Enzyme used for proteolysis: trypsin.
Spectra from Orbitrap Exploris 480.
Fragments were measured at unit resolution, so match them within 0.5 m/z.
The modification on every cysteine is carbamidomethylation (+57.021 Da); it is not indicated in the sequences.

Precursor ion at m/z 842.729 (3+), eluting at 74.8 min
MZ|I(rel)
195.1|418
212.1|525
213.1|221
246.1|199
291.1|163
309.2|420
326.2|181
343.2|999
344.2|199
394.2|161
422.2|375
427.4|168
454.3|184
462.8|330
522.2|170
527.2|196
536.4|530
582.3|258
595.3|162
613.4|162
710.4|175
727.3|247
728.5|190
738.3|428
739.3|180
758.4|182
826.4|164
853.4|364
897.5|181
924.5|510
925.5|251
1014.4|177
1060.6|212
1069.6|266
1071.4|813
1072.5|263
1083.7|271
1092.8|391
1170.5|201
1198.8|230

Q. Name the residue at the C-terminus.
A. Leucine or isoleucine, L/I.

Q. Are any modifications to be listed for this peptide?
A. Yes. To report: oxidation on M10.

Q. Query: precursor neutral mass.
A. By the relation M = (m/z − 1.00728) × 3, M is 2525.165 Da.

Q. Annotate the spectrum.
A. {"b2+": 195.1, "b4++": 212.1, "y2+": 246.1, "b3-H2O+": 291.1, "b3+": 309.2, "y3-NH3+": 326.2, "y3+": 343.2, "b4+": 422.2, "b8++": 427.4, "b9++": 462.8, "b10++": 536.4, "b5+": 582.3, "a7+": 710.4, "b7+": 738.3, "b7+ iso1": 739.3, "b8+": 853.4, "y8+": 897.5, "b9+": 924.5, "b9+ iso1": 925.5, "y10+": 1069.6, "b10+": 1071.4, "b10+ iso1": 1072.5, "b21-H2O++": 1083.7, "b21++": 1092.8, "b11+": 1170.5}

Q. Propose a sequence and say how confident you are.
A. GHNICGVDAM[+15.9949]VSTVTATHTTNPNL - very strong

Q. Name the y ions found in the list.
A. y2, y3, y8 and y10.